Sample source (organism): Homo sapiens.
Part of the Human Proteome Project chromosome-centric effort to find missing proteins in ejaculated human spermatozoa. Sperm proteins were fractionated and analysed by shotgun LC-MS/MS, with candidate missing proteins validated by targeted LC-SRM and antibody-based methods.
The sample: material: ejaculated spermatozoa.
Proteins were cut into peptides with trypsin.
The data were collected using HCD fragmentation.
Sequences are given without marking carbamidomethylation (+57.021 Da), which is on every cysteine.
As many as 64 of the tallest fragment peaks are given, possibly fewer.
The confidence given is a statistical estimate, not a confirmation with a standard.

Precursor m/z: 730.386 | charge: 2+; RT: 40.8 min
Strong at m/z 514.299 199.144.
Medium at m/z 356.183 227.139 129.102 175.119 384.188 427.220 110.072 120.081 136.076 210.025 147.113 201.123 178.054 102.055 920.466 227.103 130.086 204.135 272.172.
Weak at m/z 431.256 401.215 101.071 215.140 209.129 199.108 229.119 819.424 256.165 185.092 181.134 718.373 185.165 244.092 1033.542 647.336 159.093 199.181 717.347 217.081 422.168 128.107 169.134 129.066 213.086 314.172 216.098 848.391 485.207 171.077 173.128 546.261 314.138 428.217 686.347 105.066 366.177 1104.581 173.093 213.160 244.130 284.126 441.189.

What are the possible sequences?
(+42.01)-ALEAITTASENIGK
Chance of being right: 0.99
Other candidates: n/a

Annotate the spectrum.
a_2 = 199.144; b_3 = 356.183; b_2 = 227.139; y_1-H2O = 129.102; b_4 = 427.220; y_1 = 147.113; immonium E = 102.055; y_9 = 920.466; y_1-NH3 = 130.086; y_2 = 204.135; y_4 = 431.256; y_8-H2O^2+ = 401.215; b_2-H2O = 209.129; y_8 = 819.424; y_7 = 718.373; y_10 = 1033.542; y_6 = 647.336; internal LEA = 314.172; y_11 = 1104.581